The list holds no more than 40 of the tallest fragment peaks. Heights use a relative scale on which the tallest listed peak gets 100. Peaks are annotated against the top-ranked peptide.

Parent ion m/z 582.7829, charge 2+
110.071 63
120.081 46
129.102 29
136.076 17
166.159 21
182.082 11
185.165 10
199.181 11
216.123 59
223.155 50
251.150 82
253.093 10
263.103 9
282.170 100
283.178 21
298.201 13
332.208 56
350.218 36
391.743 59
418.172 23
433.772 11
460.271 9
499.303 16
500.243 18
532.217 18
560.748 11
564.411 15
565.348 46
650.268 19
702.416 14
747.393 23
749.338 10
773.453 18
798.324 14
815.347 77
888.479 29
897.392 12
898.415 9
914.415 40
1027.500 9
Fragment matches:
| m/z | ion |
|---|---|
| 418.172 | y3 +HDF |
| 532.217 | y4 +N |
| 815.347 | y6 +PW |
| 914.415 | y7 +V |
| 1027.500 | y8 +L |
| 251.150 | b2 +HL |
| 350.218 | b3 +V |
| 747.393 | b6 +PWN |
| 500.243 | b8^2 +HD |
| 263.103 | y2-H2O |
| 798.324 | y6-NH3 |
| 897.392 | y7-NH3 |
| 332.208 | b3-H2O |
| 223.155 | a2 |
| 253.093 | int(HD) |
| 650.268 | int(PWNHD) |
| 110.071 | H immonium |
| 120.081 | F immonium |
Putative peptide: HLVPWNHDF - very strong, 99%
Mods: none | Monoisotopic mass: 1163.5512 Da | Share of listed intensity explained: 53% | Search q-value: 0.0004 | Protein's organism: Homo sapiens | Neutral mass: 1163.551 Da | Order not fixed by the main ion series: P4-W5, H7-D8

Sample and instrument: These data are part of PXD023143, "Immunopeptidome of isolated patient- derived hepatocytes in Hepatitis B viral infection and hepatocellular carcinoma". The origin of the sample is Homo sapiens. Sample details: extract: HLA-I bound peptides (immunoprecipitation). The peptides went into the measurement without being digested by a protease. Run on Orbitrap Fusion Lumos, fragmented with HCD.